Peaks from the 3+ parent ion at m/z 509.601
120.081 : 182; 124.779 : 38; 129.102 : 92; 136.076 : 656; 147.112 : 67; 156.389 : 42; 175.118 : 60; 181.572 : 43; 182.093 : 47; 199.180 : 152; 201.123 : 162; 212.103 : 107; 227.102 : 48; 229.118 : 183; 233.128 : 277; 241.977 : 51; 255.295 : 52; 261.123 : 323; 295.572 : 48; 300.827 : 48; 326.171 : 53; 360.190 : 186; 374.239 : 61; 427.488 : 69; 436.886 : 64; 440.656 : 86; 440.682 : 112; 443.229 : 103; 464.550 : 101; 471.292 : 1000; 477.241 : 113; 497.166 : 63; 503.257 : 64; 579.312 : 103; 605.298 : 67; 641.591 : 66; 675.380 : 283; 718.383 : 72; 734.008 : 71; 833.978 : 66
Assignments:
120.08,Imm-F
129.10,y1-H2O
136.08,Imm-Y
147.11,y1
201.12,a2
212.10,PN internal
227.10,EP internal
229.12,b2
233.13,PY-CO internal
261.12,PY internal
326.17,b3
360.19,PYV internal
374.24,y3
471.29,y4
675.38,y6
Interpretation: VEPYVTYGFPNLK 99%
Elemental formula: C74H107N15O20 | From protein: Large ribosomal subunit protein uL30y (RPL7B, P60040) | Protein positions: 130-142 | Measured neutral mass: 1525.781 Da | Order taken from the database: V1-E2, Y4-Y7, G8-F9, N11-L12

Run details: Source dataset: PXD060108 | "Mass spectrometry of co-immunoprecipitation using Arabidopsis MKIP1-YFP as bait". Organism(s): Arabidopsis thaliana. The sample: strain: Col-0; extract: anti-YFP co-immunoprecipitate. For digestion, trypsin was used. Acquisition instrument: Q Exactive. Fragment peaks have been charge-reduced to 1+ wherever their charge could be determined.